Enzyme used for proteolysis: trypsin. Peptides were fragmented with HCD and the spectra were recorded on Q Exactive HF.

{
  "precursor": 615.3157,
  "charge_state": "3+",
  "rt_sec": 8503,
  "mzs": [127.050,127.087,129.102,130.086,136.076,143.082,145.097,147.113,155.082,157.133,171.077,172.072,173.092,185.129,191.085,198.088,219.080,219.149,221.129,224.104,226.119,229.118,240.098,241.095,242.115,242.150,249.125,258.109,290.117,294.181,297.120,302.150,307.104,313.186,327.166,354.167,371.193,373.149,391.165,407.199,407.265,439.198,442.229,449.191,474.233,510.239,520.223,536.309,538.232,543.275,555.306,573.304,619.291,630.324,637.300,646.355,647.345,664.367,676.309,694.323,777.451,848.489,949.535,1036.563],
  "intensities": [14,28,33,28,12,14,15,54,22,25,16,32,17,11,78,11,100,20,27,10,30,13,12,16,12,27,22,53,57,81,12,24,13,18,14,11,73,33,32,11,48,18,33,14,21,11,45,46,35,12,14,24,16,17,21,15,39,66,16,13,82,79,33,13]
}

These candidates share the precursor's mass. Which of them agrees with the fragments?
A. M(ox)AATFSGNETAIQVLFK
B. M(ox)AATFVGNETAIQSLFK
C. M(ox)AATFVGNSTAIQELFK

Choice C, M(ox)AATFVGNSTAIQELFK.

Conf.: confident
Annotation:
| m/z | ion |
|---|---|
| 129.102 | y1-H2O |
| 130.086 | y1-NH3 |
| 143.082 | internal AA |
| 145.097 | internal AT-CO |
| 147.113 | y1 |
| 155.082 | b2-CH4SO |
| 157.133 | internal AI-CO |
| 172.072 | internal GN |
| 173.092 | internal AT |
| 185.129 | internal AI |
| 191.085 | a2 |
| 219.080 | b2 |
| 221.129 | internal TF-CO |
| 226.119 | b3-CH4SO |
| 240.098 | internal QE-H2O |
| 242.150 | internal IQ |
| 249.125 | internal TF |
| 258.109 | internal QE |
| 290.117 | b3 |
| 294.181 | y2 |
| 313.186 | internal AIQ |
| 327.166 | b4-CH4SO |
| 371.193 | internal IQE |
| 391.165 | b4 |
| 407.265 | y3 |
| 442.229 | internal AIQE |
| 474.233 | b5-CH4SO |
| 510.239 | a5 |
| 520.223 | b5-H2O |
| 536.309 | y4 |
| 538.232 | b5 |
| 573.304 | b6-CH4SO |
| 619.291 | b6-H2O |
| 630.324 | b7-CH4SO |
| 637.300 | b6 |
| 646.355 | y5-H2O |
| 647.345 | y5-NH3 |
| 664.367 | y5 |
| 676.309 | b7-H2O |
| 694.323 | b7 |
| 777.451 | y6 |
| 848.489 | y7 |
| 949.535 | y8 |
| 1036.563 | y9 |